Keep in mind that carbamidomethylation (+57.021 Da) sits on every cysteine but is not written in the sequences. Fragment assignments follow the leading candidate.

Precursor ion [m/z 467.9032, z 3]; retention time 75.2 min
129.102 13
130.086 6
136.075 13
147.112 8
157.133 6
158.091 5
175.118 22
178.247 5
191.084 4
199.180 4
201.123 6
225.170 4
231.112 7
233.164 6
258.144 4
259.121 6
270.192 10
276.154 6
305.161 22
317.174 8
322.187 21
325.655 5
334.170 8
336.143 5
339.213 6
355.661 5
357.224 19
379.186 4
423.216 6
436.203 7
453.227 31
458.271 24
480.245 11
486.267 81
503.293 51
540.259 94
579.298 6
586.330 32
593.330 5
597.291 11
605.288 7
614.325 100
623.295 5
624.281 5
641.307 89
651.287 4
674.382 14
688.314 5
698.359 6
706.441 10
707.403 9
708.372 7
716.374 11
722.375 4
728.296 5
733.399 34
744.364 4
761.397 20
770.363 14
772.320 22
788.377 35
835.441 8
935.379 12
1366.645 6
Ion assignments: y(1) at 175.118, y(2) at 322.187, y(3) at 453.227, y(4) at 540.259, y(5) at 641.307, y(6) at 788.377, y(10)^2 at 623.295, b(2) at 270.192, b(3) at 357.224, b(4) at 486.267, b(5) at 614.325, b(6) at 761.397, y(1)-17 at 158.091, y(2)-17 at 305.161, y(3)-17 at 436.203, y(5)-17 at 624.281, y(6)-18 at 770.363, b(3)-18 at 339.213, b(6)-17 at 744.364, b(10)-18^2 at 605.288, a(4) at 458.271, a(5) at 586.330, a(6) at 733.399, internal IS at 201.123
Putative IDs: {"RISEQFTSMFR": 0.99}
Mods: none | Monoisotopic mass: 1400.6871 Da | Mass error: +0.5 ppm | Explained intensity: 67% | Bond coverage: 10 of 10 | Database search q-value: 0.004 | Residues the ladder does not order: none

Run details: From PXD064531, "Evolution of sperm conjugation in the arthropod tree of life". The sample: organism: Cuerna striata; material: spermatostyles (pooled from several males); extract: SDS-PAGE gel slice, in-gel tryptic digest; fraction: gel slice 4. The digest was prepared with trypsin. Recorded on Orbitrap Fusion Lumos.